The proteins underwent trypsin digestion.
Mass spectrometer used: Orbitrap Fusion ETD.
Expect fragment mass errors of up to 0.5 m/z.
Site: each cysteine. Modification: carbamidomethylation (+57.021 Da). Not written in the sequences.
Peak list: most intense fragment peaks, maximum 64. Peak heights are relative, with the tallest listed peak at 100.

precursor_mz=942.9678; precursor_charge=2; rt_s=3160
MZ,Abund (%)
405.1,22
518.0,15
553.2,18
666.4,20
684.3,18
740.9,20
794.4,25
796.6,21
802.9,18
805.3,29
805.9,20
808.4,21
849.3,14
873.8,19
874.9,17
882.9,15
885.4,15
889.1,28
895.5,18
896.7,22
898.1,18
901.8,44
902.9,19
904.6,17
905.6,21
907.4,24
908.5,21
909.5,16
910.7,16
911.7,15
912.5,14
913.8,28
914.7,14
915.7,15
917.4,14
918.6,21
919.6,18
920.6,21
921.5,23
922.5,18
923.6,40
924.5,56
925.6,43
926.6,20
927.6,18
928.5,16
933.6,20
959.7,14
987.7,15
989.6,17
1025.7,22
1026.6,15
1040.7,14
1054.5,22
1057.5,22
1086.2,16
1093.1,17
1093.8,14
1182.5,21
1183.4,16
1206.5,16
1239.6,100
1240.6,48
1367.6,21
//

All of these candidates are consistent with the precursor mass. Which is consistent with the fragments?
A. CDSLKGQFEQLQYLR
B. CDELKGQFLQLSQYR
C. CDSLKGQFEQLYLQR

Option: B; peptide: CDELKGQFLQLSQYR. Ion types: b and y; matched: 1 for A, 13 for B and 1 for C.

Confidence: almost certain, 99%
Fragment ions:
405.1: b3
518.0: b4
553.2: y4
666.4: y5
684.3: y11++
740.9: y12++
794.4: y6
907.4: y7
1054.5: y8
1182.5: y9
1183.4: y9 iso1
1239.6: y10
1240.6: y10 iso1
1367.6: y11